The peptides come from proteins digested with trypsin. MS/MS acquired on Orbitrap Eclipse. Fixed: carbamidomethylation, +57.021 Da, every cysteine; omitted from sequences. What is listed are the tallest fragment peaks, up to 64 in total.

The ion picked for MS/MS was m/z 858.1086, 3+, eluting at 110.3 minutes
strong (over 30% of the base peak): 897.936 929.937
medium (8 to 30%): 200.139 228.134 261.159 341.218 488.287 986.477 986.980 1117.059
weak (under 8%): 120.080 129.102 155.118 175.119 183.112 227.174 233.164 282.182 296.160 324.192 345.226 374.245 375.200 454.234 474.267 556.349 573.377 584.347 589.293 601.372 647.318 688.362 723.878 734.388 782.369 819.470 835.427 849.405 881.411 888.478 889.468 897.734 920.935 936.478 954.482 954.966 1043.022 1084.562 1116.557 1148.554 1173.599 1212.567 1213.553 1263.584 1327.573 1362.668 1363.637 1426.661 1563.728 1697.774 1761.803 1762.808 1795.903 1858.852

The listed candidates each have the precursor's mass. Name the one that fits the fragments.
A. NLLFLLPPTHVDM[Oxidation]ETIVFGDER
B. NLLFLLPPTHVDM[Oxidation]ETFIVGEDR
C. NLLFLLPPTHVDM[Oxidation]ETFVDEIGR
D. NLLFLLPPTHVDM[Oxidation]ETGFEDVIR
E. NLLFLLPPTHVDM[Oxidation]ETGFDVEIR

The peptide is NLLFLLPPTHVDM[Oxidation]ETFVDEIGR (C). Matched b and y ions stand at 19 for A, 20 for B, 23 for C, 19 for D and 19 for E.

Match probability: 0.99
Peak annotations: imm. F at 120.080, y(1) at 175.119, a(2) at 200.139, internal-LL at 227.174, b(2) at 228.134, internal-LF-CO at 233.164, internal-LF at 261.159, internal-PPT at 296.160, b(3)-NH3 at 324.192, b(3) at 341.218, y(3) at 345.226, internal-LLF at 374.245, y(4) at 474.267, b(4) at 488.287, a(5) at 573.377, b(5)-NH3 at 584.347, y(5) at 589.293, b(5) at 601.372, internal-PPTHVD at 647.318, y(6) at 688.362, y(13)++ at 782.369, y(7) at 835.427, y(15)++ at 881.411, y(16)-CH4SO++ at 897.936, y(16)-H2O++ at 920.935, y(16)++ at 929.937, y(8) at 936.478, y(17)-CH4SO++ at 954.482, y(17)++ at 986.477, y(17)++ iso1 at 986.980, y(18)++ at 1043.022, y(19)-CH4SO++ at 1084.562, y(19)++ at 1116.557, y(19)++ iso1 at 1117.059, y(10)-CH4SO at 1148.554, y(10) at 1212.567, y(11)-CH4SO at 1263.584, y(11) at 1327.573, y(12) at 1426.661, y(13) at 1563.728, y(15) at 1761.803, y(15) iso1 at 1762.808, y(16) at 1858.852